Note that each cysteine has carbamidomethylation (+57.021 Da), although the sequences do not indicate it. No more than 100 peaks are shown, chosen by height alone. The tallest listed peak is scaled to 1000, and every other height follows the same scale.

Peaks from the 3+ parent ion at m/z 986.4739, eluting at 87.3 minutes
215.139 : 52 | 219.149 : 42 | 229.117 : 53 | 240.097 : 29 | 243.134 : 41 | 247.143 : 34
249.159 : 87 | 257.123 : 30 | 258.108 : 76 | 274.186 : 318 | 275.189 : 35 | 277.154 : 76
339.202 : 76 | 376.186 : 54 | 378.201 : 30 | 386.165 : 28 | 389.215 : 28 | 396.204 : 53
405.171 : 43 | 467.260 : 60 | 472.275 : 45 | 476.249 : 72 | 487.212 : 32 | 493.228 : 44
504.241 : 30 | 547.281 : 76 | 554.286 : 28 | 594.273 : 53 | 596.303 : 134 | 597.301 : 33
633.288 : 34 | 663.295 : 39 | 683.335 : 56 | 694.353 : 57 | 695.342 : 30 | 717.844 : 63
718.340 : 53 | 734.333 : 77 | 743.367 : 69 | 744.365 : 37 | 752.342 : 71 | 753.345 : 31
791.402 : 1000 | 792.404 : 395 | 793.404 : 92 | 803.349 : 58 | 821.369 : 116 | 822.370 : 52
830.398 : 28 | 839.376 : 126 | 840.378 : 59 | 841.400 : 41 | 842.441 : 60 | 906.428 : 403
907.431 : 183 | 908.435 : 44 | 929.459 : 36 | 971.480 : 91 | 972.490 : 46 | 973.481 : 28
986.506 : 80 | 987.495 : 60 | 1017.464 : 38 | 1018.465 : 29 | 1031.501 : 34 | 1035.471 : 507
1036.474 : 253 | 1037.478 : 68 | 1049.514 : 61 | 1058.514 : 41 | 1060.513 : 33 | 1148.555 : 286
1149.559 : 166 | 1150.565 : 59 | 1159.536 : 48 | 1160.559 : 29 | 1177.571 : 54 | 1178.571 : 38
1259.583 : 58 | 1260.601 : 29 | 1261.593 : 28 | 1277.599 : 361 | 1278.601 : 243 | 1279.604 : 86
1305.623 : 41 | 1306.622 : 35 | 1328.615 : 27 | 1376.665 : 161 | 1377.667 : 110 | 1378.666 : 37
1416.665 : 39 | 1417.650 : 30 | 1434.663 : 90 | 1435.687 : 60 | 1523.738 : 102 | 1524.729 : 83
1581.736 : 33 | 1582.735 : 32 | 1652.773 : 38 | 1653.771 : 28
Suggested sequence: YLTDTSASPLQQEFVEIEDPFASDVR
Estimated probability: 99%
Mods: none
Calculated mass: 2956.3978 Da
Intensity explained: 86%
Bonds covered: 21 of 25
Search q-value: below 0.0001
Protein's organism: Nasonia vitripennis
Precursor neutral mass: 2956.400 Da
Marked peaks: y2+ = 274.186 | y3+ = 389.215 | y4+ = 476.249 | y5+ = 547.281 | y6+ = 694.353 | y7+ = 791.402 | y7++ = 396.204 | y8+ = 906.428 | y9+ = 1035.471 | y10+ = 1148.555 | y11+ = 1277.599 | y12+ = 1376.665 | y13+ = 1523.738 | y14+ = 1652.773 | b2+ = 277.154 | b3+ = 378.201 | b4+ = 493.228 | b5+ = 594.273 | b7+ = 752.342 | b8+ = 839.376 | b10+ = 1049.514 | b11+ = 1177.571 | b12+ = 1305.623 | b13+ = 1434.663 | b14+ = 1581.736 | y9-H2O+ = 1017.464 | y11-H2O+ = 1259.583 | b6-H2O+ = 663.295 | b7-H2O+ = 734.333 | b8-H2O+ = 821.369 | b10-H2O+ = 1031.501 | b13-H2O+ = 1416.665 | b13-NH3+ = 1417.650 | a2+ = 249.159 | int LT = 215.139 | int FV-CO = 219.149 | int VE = 229.117 | int QE-H2O = 240.097 | int EI = 243.134 | int FV = 247.143 | int QQ = 257.123 | int QE = 258.108 | int PLQ = 339.202 | int EFV = 376.186 | int QQE = 386.165 | int PLQQ = 467.260 | int QEFV = 504.241 | int PLQQE = 596.303 | int PLQQEF = 743.367 | y2+ isotope = 275.189 | int PLQQE isotope = 597.301 | int PLQQEF isotope = 744.365 | b7+ isotope = 753.345 | y7+ isotope = 792.404 | y7+ 2nd isotope = 793.404 | b8-H2O+ isotope = 822.370 | b8+ isotope = 840.378 | y8+ isotope = 907.431 | y8+ 2nd isotope = 908.435 | y9-H2O+ isotope = 1018.465 | y9+ isotope = 1036.474 | y9+ 2nd isotope = 1037.478 | y10+ isotope = 1149.559 | y10+ 2nd isotope = 1150.565 | b11+ isotope = 1178.571 | y11+ isotope = 1278.601 | y11+ 2nd isotope = 1279.604 | b12+ isotope = 1306.622 | y12+ isotope = 1377.667 | y12+ 2nd isotope = 1378.666 | y13+ isotope = 1524.729 | b14+ isotope = 1582.735 | y14+ isotope = 1653.771

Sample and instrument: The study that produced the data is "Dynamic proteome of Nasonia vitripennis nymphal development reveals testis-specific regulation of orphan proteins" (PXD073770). organism=Nasonia vitripennis. The proteins had been digested by trypsin. Source instrument: Q Exactive HF.